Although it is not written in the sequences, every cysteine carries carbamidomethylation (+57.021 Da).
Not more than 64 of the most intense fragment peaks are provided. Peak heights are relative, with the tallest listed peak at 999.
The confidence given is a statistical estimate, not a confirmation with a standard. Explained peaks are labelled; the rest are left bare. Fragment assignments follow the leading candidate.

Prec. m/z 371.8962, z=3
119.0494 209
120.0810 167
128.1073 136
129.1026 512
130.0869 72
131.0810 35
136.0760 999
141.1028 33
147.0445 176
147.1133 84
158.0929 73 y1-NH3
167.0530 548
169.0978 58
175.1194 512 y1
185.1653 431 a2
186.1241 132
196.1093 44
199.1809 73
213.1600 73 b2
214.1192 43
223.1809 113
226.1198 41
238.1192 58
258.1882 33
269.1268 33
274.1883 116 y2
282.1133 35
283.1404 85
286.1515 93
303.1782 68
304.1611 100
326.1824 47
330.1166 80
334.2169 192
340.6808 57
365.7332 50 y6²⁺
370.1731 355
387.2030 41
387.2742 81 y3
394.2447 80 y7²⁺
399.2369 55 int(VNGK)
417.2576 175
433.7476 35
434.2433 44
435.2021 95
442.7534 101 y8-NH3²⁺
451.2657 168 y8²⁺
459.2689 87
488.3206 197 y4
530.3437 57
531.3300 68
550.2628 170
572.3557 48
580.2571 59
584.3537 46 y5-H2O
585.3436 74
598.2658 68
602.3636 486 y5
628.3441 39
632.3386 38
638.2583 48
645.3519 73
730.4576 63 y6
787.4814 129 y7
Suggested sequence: LVNGKNTIVR
How sure: firm
Modifications: none
Precursor mass error: +0.2 ppm
Order not shown by the fragments: L1-V2

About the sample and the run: The sample derives from Bombyx mori. The digest was prepared with trypsin. Acquired on Orbitrap Exploris 480 with HCD.